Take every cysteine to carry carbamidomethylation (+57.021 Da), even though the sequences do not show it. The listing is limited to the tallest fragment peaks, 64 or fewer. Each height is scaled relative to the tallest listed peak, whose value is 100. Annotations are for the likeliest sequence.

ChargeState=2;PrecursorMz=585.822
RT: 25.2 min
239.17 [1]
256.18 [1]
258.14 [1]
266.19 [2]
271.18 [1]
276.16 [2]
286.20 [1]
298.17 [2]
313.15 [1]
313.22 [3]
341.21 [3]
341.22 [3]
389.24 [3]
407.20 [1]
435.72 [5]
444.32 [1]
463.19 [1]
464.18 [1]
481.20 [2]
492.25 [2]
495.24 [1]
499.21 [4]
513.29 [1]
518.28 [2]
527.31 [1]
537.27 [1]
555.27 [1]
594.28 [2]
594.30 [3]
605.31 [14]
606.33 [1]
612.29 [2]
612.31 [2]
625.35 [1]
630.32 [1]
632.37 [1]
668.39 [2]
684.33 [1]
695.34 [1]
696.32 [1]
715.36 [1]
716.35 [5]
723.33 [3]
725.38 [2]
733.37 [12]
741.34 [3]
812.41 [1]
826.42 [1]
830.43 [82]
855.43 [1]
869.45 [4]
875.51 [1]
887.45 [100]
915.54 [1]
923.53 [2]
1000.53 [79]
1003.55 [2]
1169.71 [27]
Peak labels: y2+ +EK (276.16); y3+ +L (389.24); y4+ +E (518.28); y5+ +S (605.31); y6+ +Q (733.37); y7+ +P (830.43); y8+ +G (887.45); y9+ +I (1000.53); b4+ (341.22); y2-H2O+ (258.14); y6-H2O+ (715.36); y6-NH3+ (716.35); y7-H2O+ (812.41); y7-NH3++ (407.20); y8-H2O+ (869.45); y9-NH3++ (492.25); b3-H2O+ (266.19); a4+ (313.22)
Peptide call: AVIGPQSELEK
Est. probability: 0.99
Close rivals: none found
PTMs: none
Explained intensity: 77%
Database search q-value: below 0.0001
Organism: Caulobacter vibrioides
Order not shown by the fragments: A1-V2, E10-K11

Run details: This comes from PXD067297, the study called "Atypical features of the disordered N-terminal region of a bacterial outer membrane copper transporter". Source species: Caulobacter vibrioides NA1000. Experimental condition: strain: NA1000; medium: PYE. Protein cleavage by trypsin. Instrument used: timsTOF Pro.